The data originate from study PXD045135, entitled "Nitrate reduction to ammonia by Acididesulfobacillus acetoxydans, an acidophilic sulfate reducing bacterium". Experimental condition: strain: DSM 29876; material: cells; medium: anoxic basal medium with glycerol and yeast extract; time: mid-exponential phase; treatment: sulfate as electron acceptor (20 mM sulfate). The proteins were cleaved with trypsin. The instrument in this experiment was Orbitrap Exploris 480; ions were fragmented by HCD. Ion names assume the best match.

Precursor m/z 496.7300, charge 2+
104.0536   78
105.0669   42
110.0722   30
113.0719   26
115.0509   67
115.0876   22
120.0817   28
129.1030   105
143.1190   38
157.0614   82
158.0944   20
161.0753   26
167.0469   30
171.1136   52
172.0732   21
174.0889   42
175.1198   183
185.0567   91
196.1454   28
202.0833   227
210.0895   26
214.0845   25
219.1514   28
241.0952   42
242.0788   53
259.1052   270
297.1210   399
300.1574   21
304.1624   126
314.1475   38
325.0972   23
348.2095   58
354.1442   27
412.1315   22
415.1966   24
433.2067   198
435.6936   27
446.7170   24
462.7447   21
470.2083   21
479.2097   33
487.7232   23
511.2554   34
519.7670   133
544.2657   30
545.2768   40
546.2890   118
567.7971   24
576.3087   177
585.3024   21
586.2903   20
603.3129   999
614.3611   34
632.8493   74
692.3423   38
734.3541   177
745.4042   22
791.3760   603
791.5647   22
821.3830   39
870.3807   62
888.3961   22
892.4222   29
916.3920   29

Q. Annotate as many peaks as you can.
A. Imm-M 104.0536, internal GI-CO 143.1190, y1-NH3 158.0944, internal GI 171.1136, internal NG 172.0732, a2 174.0889, y1 175.1198, b2-NH3 185.0567, b2 202.0833, b3-H2O 241.0952, b3-NH3 242.0788, b3 259.1052, internal GIE 300.1574, y2 304.1624, y3-H2O 415.1966, y3 433.2067, parent-H2O++ 487.7232, y4 546.2890, y5-H2O 585.3024, y5-NH3 586.2903, y5 603.3129, y6 734.3541, y7 791.3760, y8-NH3 888.3961

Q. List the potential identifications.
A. SNGMGIEER - high